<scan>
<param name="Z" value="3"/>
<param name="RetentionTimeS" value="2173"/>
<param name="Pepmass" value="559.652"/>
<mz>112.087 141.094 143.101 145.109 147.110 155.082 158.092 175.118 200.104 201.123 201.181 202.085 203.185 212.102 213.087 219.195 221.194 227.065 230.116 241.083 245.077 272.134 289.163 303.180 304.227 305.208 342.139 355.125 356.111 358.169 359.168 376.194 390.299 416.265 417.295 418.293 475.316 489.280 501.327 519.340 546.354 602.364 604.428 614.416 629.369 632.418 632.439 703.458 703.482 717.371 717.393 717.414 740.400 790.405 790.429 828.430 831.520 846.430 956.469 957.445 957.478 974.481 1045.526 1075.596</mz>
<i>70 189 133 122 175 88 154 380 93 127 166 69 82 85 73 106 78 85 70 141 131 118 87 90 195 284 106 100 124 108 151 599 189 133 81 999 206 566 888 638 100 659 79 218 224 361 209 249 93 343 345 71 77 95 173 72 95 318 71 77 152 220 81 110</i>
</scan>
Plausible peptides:
- [iTRAQ8plex]-LTLAQEDLISNR [very strong]
Elemental formula: C65[13C]7H125N20[15N]O24; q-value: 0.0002; Organism: Mus musculus; Precursor neutral mass: 1675.934 Da
Peak labels: 175.118 y(1) +R | 289.163 y(2) +N | 376.194 y(3) +S | 489.280 y(4) +I | 602.364 y(5) +L | 717.393 y(6) +D | 846.430 y(7) +E | 974.481 y(8) +Q | 1045.526 y(9) +A | 418.293 b(1) +[iTRAQ8plex]-L | 519.340 b(2) +T | 632.439 b(3) +L | 703.458 b(4) +A | 831.520 b(5) +Q | 1075.596 b(7) +ED | 158.092 y(1)-17 | 272.134 y(2)-17 | 359.168 y(3)-17 | 828.430 y(7)-18 | 956.469 y(8)-18 | 957.478 y(8)-17 | 501.327 b(2)-18 | 614.416 b(3)-18 | 390.299 a(1) | 604.428 a(3) | 200.104 internal AQ | 201.123 internal IS | 227.065 internal ED-18 | 245.077 internal ED | 112.087 imm R-17

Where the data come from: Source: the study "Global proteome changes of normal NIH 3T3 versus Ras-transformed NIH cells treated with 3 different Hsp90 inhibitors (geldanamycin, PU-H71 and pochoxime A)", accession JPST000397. The sample analysed here came from Mus musculus. Recorded for this sample: material: cultured fibroblast cells; time: 24 h treatment; medium: DMEM with 10% fetal bovine serum; mixed in run: normal NIH-3T3 and Ras-transformed NIH-3T3 cells treated with vehicle (DMSO), geldanamycin, PU-H71 or pochoxime A. Peptides were produced with trypsin as the protease. Tandem mass spectra were obtained on TripleTOF 5600.